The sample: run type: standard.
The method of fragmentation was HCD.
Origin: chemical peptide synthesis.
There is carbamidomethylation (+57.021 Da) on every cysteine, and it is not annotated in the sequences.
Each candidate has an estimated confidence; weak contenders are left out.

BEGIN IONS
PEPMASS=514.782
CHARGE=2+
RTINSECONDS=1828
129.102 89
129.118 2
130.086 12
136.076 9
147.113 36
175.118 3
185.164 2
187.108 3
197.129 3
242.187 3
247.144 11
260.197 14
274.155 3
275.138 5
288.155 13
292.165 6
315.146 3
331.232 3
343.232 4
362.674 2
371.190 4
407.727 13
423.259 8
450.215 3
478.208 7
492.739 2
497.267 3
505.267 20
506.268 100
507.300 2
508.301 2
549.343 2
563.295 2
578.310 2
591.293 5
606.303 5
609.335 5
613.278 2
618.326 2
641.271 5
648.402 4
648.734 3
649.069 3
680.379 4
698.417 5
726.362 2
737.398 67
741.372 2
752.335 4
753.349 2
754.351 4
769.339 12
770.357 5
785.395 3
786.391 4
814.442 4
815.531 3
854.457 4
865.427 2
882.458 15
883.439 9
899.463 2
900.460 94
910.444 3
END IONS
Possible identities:
1) KYGAWYLK 99%
Modifications: none
Elemental formula: C52H73N11O11
Monoisotopic mass: 1027.5491 Da
Neutral mass: 1027.549 Da
Peak identities:
y1	147.113
y2	260.197
y3	423.259
y4	609.335
y5	680.379
y6	737.398
y7	900.460
b2	292.165
b5	606.303
b7	882.458
y1-H2O	129.102
y1-NH3	130.086
y2-H2O	242.187
y7-NH3	883.439
b2-H2O	274.155
b2-NH3	275.138
b6-NH3	752.335
b7-NH3	865.427
a5	578.310
a7	854.457
parent-NH3 2+	506.268
int. GAW	315.146
int. YGAW	478.208
imm. Y	136.076